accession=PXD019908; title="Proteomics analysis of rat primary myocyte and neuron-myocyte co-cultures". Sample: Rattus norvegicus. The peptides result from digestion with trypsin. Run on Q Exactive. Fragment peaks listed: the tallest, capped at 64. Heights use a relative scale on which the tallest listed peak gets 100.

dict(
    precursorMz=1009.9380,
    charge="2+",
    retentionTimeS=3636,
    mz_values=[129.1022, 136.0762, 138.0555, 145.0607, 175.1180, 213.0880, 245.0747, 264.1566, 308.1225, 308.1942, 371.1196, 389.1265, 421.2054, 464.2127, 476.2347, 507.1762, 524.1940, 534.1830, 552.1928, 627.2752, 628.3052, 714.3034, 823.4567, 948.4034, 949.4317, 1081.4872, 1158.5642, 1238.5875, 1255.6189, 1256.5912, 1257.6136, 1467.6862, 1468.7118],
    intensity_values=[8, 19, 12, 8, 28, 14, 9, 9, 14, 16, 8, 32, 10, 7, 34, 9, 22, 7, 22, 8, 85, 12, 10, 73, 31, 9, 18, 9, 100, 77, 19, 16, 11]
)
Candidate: GSEDYPDPPLPHSYSSDR
Estimated confidence: 0.99
Elemental formula: C87H123N23O33
Intensity explained: 64%
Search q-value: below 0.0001
Protein's organism: Rattus norvegicus
Explained peaks: 136.08 -> immonium Y, 145.06 -> b2, 175.12 -> y1, 213.09 -> internal PD, 245.07 -> internal ED, 308.19 -> internal PPL, 371.12 -> b4-H2O, 389.13 -> b4, 464.21 -> y4, 534.18 -> b5-H2O, 552.19 -> b5, 627.28 -> y5, 628.31 -> y11²⁺, 714.30 -> y6, 948.40 -> y8, 1158.56 -> y10, 1238.59 -> y11-NH3, 1255.62 -> y11, 1467.69 -> y13